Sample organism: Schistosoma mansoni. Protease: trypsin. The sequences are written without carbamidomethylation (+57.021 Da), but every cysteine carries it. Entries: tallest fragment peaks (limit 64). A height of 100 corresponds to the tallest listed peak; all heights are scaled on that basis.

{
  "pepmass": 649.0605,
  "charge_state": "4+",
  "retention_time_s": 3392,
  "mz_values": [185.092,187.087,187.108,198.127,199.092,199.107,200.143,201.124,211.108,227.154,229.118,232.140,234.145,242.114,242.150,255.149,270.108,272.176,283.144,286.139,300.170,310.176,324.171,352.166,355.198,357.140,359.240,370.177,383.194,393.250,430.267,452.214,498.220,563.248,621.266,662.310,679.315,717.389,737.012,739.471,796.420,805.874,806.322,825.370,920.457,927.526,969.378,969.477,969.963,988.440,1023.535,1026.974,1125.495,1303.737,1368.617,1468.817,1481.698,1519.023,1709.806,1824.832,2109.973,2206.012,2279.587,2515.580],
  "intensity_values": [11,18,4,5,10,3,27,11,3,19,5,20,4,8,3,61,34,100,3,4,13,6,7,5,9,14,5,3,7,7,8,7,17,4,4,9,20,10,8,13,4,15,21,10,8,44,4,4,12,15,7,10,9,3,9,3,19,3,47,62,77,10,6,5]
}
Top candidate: WISPGDLDVEIKDRYPGCMEGR [99%]
Modified residues: only the fixed ones | Molecular formula: C112H173N31O36S2 | Precursor error: +1.1 ppm | Cleavages seen: 13 of 21 | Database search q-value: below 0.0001 | Order not shown by the fragments: W1-I2, S3-P4, K12-D13, P16-E20, G21-R22
Matched peaks: 272.176 a(2)+, 2109.973 y(18)+, 1824.832 y(15)+, 1709.806 y(14)+, 270.108 internal PGD, 806.322 y(7)+, 232.140 y(2)+, 1481.698 y(12)+, 498.220 internal PGDLD, 805.874 y(13)++, 357.140 internal SPGD, 300.170 b(2)+, 185.092 internal SP, 201.124 internal IS, 1026.974 y(17)++, 1368.617 y(11)+, 1125.495 y(9)+, 355.198 internal ISPG, 242.114 internal SPG, 383.194 internal PGDL, 229.118 internal DL, 563.248 y(9)++, 286.139 internal GDL, 969.477 y(16)++, 969.378 y(8)+
Likely interfering peptide: HDQIGQIQVPLGSVDLAR, charge 3, m/z 649.35; its peaks: 359.240 y(3)+, 679.315 b(6)+, 717.389 y(7)+, 920.457 b(8)+, 927.526 y(9)+